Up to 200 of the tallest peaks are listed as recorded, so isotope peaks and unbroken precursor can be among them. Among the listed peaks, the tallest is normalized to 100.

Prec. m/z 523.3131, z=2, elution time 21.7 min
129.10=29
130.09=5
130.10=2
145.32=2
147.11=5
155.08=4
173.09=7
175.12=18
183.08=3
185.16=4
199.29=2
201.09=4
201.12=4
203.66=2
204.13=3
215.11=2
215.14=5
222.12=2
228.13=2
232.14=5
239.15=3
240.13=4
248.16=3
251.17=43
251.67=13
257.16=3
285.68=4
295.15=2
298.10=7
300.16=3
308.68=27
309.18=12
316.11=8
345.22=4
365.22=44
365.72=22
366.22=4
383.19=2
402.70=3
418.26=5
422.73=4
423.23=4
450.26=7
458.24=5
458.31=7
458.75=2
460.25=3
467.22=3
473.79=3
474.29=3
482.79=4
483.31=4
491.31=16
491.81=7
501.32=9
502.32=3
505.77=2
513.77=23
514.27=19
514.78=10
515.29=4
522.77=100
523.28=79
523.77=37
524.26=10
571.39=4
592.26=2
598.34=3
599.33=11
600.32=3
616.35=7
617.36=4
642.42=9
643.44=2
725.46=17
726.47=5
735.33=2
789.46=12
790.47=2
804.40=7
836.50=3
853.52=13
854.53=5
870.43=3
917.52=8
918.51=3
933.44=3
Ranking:
- KQM(ox)AILLGR 0.99
Elemental formula: C45H84N14O12S | Theoretical neutral mass: 1044.6114 Da | Backbone bonds with an ion: 8 of 8 | Species: Caenorhabditis elegans | Precursor neutral mass: 1044.612 Da
Labelled peaks:
175.12	y1
215.11	y2-NH3
232.14	y2
239.15	b2-H2O
240.13	b2-NH3
257.16	b2
345.22	y3
458.31	y4
491.31	precursor-CH4SO²⁺
491.81	precursor-CH4SO²⁺+i
571.39	y5
642.42	y6
725.46	y7-CH4SO
726.47	y7-CH4SO+i
789.46	y7
790.47	y7+i
853.52	y8-CH4SO
854.53	y8-CH4SO+i
917.52	y8

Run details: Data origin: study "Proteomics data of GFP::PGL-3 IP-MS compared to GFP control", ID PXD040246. This sample is of Caenorhabditis elegans origin. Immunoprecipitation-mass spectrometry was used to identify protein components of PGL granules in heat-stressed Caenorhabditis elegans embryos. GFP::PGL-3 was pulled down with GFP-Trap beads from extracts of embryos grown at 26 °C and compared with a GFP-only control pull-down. Conditions of this sample: material: embryos; treatment: heat stress (26 °C); extract: GFP-Trap immunoprecipitation. The peptides result from digestion with trypsin. For these measurements the instrument was Orbitrap Exploris 480 and fragmentation was done by HCD.